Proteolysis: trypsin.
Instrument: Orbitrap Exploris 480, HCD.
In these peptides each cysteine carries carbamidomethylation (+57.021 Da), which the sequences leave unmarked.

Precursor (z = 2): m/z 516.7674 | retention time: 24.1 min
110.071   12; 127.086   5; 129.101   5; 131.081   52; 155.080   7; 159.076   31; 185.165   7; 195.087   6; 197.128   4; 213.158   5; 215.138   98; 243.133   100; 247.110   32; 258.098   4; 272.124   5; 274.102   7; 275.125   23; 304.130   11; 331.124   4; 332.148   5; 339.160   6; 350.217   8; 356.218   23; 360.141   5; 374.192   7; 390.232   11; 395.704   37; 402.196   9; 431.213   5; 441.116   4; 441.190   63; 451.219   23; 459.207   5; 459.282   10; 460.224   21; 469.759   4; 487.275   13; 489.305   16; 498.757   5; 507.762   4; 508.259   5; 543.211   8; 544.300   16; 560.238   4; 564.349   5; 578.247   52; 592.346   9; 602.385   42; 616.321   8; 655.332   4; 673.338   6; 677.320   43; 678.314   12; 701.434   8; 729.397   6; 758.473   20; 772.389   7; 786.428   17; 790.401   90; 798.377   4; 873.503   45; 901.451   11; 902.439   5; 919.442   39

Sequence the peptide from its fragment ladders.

Precursor m/z 516.7674, charge 2+, neutral mass 1031.520 Da.

y series, read from the C-terminus, beginning at water plus a proton (19.018):
y2 247.110: +228.092 = a gap that may be D + L/I, or E + V, or M + P, or N + N (this step gives no order)
y3 304.130: +57.020 = G
y4 441.190: +137.060 = H
y5 578.247: +137.057 = H
y6 677.320: +99.073 = V
y7 790.401: +113.081 = L/I
y8 919.442: +129.041 = E
The whole peptide (MH+) lies 113.09 above the last y ion, matching L/I

We read the b series from the N-terminus, starting from a proton (1.007):
b2 243.133: +242.126 = a gap that may be E + L/I, or K + N (this step gives no order)
b3 356.218: +113.085 = L/I
b5 592.346: +236.128 = a gap that may be H + V (this step gives no order)
b6 729.397: +137.051 = H
b7 786.428: +57.031 = G
MH+ less water exceeds the last b ion by 228.09, corresponding to a gap that may be M + P, or N + N (this step gives no order)

What the steps support is LELVHHG<228.092>; they leave the rest open. L = Leu or Ile.

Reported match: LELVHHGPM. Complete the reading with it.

The gap of 228.092 is PM, calculated 228.093.
Its calculated mass is 1031.522 Da, and the precursor gives 1031.520.

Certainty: high
Marked peaks: 247.11 -> y2; 304.13 -> y3; 441.19 -> y4; 578.25 -> y5; 677.32 -> y6; 339.16 -> y6 2+; 790.40 -> y7; 395.70 -> y7 2+; 919.44 -> y8; 460.22 -> y8 2+; 243.13 -> b2; 356.22 -> b3; 592.35 -> b5; 729.40 -> b6; 786.43 -> b7; 451.22 -> y8-H2O 2+; 215.14 -> a2; 564.35 -> a5; 507.76 -> precursor-H2O 2+; 508.26 -> precursor-NH3 2+; 127.09 -> GP-CO internal; 155.08 -> GP internal; 185.17 -> LV-CO internal; 195.09 -> HG internal; 213.16 -> LV internal; 275.13 -> HH internal; 332.15 -> HHG internal; 350.22 -> LVH internal; 374.19 -> VHH internal; 431.21 -> VHHG internal; 487.28 -> LVHH internal; 110.07 -> imm H